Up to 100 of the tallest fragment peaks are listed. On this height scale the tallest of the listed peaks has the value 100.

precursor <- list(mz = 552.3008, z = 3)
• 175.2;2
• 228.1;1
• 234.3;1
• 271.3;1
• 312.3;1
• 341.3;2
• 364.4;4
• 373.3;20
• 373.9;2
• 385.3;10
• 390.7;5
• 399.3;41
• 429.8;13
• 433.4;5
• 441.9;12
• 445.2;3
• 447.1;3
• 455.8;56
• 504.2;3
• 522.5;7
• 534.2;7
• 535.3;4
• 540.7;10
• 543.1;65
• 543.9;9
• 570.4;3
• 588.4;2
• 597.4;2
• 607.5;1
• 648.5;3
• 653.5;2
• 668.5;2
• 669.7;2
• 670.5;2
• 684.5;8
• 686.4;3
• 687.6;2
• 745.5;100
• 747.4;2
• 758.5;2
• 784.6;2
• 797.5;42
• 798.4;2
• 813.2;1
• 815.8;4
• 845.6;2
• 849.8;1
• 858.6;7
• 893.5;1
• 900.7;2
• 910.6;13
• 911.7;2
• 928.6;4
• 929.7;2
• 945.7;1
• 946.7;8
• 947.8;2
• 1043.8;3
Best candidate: ARAAAENIIPNSTGAAK
Chance of being right: 99%
PTMs: none | Formula: C69H119N23O24 | Explained intensity: 73% | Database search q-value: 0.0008 | Neutral mass: 1653.881 Da | Residues the ladder does not order: A1-E6, N11-K17
Fragment matches:
y8-H2O++ 364.4
y8++ 373.3
b8++ 399.3
y9++ 429.8
b9++ 455.8
b10++ 504.2
y11++ 543.1
b6 570.4
y7 648.5
b7 684.5
y8 745.5
b8 797.5
b8 isotope 798.4
y9 858.6
b9 910.6
b9 isotope 911.7

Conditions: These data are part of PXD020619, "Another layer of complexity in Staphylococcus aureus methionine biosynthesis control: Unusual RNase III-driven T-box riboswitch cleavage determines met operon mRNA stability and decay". Sampled organism(s): Staphylococcus aureus subsp. aureus str. Newman. Recorded for this sample: strain: Newman; material: cells; medium: chemically defined medium without methionine; treatment: methionine addition after methionine deprivation; dose: 10 mM methionine. The peptides result from digestion with trypsin. The fragment scans are low resolution (about ±0.5 m/z).